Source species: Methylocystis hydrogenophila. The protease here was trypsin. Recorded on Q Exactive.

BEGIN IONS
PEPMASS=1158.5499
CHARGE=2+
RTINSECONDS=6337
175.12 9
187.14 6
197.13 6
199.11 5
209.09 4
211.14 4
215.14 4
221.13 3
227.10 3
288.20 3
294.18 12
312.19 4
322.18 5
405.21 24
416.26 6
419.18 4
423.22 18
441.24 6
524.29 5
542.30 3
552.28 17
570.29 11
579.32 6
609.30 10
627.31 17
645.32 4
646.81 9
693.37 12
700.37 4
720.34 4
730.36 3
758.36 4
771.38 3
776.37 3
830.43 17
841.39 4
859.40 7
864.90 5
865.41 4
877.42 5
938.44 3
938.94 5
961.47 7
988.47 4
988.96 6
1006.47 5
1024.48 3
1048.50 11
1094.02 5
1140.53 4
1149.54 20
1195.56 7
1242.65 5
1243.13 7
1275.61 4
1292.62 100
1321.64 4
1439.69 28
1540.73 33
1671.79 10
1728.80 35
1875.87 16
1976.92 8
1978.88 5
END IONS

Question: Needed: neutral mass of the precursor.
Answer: 2315.085 Da, where the mass equals 2 times (m/z − 1.00728).

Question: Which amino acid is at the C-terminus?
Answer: Arginine, symbol R.

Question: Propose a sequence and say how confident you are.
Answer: EPLTFGMTFPFSMHNYQLR
Match probability: 99%
Also possible: none close

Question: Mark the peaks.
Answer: 175.12 -> y1 | 288.20 -> y2 | 416.26 -> y3 | 579.32 -> y4 | 693.37 -> y5 | 830.43 -> y6 | 961.47 -> y7 | 1048.50 -> y8 | 1195.56 -> y9 | 1292.62 -> y10 | 646.81 -> y10++ | 1439.69 -> y11 | 720.34 -> y11++ | 1540.73 -> y12 | 1671.79 -> y13 | 1728.80 -> y14 | 864.90 -> y14++ | 1875.87 -> y15 | 938.44 -> y15++ | 1976.92 -> y16 | 988.96 -> y16++ | 1094.02 -> y18++ | 227.10 -> b2 | 441.24 -> b4 | 645.32 -> b6 | 776.37 -> b7 | 877.42 -> b8 | 1024.48 -> b9 | 209.09 -> b2-H2O | 322.18 -> b3-H2O | 423.22 -> b4-H2O | 570.29 -> b5-H2O | 627.31 -> b6-H2O | 758.36 -> b7-H2O | 859.40 -> b8-H2O | 1006.47 -> b9-H2O | 199.11 -> a2 | 312.19 -> a3 | 1149.54 -> precursor-H2O++ | 187.14 -> int(LT-CO) | 197.13 -> int(LT-H2O) | 211.14 -> int(PL) | 215.14 -> int(LT) | 405.21 -> int(YQL) | 938.94 -> y15++ isotope

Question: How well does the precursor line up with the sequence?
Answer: Taking 1158.5506 as the calculated m/z, the error equals -0.6 ppm.

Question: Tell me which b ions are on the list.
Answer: b2, b4, b6, b7, b8 and b9.